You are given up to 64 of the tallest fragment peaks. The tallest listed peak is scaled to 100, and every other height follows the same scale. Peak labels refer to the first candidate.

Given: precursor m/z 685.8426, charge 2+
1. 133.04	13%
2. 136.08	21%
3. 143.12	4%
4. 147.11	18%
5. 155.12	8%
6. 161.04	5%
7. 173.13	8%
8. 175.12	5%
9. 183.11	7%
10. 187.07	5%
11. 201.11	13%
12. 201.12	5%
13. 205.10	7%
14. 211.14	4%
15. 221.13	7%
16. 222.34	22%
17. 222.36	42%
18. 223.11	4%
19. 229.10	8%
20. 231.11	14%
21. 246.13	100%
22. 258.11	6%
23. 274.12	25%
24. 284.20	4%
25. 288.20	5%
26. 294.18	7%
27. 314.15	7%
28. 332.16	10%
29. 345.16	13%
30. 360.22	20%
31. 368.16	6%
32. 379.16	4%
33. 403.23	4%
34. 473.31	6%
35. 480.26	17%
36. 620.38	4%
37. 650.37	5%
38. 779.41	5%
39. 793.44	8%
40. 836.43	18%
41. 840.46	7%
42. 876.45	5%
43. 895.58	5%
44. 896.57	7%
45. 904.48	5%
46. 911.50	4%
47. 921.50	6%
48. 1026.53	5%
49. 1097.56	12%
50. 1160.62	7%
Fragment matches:
  133.04 a1
  136.08 immonium Y
  147.11 y1
  187.07 int(AD)
  246.13 a2
  258.11 int(ADA)
  274.12 b2
  345.16 b3
  360.22 y3
  368.16 int(GYF)
  473.31 y4
  620.38 y5
  840.46 y7
  911.50 y8
  1026.53 y9
  1097.56 y10
Best hit: C(cam)LADAGYFINVK (prob. 0.99)
Modified residues: carbamidomethylation on C1 | Chemical formula: C62H95N15O18S | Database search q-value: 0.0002 | From protein: Pectin acetylesterase (KK1_011985, A0A151TFB9) | Species: Cajanus cajan | Observed mass: 1369.671 Da | Order not shown by the fragments: C1-L2, G6-Y7, N10-V11

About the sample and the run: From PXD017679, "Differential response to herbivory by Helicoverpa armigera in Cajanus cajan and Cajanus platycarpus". The specimen is from Cajanus cajan. Recorded for this sample: material: leaf. Proteins were subjected to digestion with trypsin. What were the spectra measured on? Q Exactive HF.